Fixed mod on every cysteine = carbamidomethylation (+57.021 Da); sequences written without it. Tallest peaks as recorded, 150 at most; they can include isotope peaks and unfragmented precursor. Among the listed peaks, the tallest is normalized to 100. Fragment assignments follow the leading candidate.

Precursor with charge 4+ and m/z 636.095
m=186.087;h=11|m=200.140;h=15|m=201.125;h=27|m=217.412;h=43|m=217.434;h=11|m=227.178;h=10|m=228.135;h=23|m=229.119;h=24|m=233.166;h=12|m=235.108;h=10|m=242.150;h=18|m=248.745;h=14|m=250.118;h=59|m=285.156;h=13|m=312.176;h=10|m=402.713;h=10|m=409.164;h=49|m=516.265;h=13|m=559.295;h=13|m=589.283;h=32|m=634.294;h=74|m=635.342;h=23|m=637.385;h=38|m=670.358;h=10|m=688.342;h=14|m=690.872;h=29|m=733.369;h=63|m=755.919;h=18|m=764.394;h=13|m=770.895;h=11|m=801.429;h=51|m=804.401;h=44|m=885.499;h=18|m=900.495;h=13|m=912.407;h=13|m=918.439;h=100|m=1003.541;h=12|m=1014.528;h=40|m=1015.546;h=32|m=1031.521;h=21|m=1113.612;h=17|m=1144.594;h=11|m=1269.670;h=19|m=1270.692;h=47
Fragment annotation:
* 559.295 = y4
* 688.342 = y5 +E
* 801.429 = y6 +L
* 900.495 = y7 +V
* 1014.528 = y8 +N
* 1113.612 = y9 +V
* 1269.670 = y11 +GV
* 755.919 = y13^2 +LQ
* 634.294 = b5
* 733.369 = b6 +V
* 804.401 = b7 +A
* 918.439 = b8 +N
* 1031.521 = b9 +L
* 516.265 = b9^2
* 1144.594 = b10 +L
* 690.872 = y12-NH3^2
* 186.087 = int. AN
* 200.140 = int. NL-CO
* 228.135 = int. NL
* 229.119 = int. EV
* 242.150 = int. LQ
* 285.156 = int. VAN
Suggested sequence: RQYGEVANLLQGVVNVLEHFQK, 99%
Modified residues: none
Elemental formula: C114H181N33O33
Matched intensity: 56%
Bond coverage: 13 of 21
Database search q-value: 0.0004
Protein: Vacuolar protein sorting-associated protein 53 homolog isoform X1 (vps53, A0ACD6B5Q0)
Residues: 169-190
Precursor neutral mass: 2540.351 Da

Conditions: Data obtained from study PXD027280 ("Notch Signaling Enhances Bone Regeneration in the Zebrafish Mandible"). The biological source of the sample is Danio rerio. The proteins underwent trypsin digestion. Data acquired on Q Exactive HF. Peaks come from MaxQuant's processed lists, in which most multiply charged fragments are given as 1+.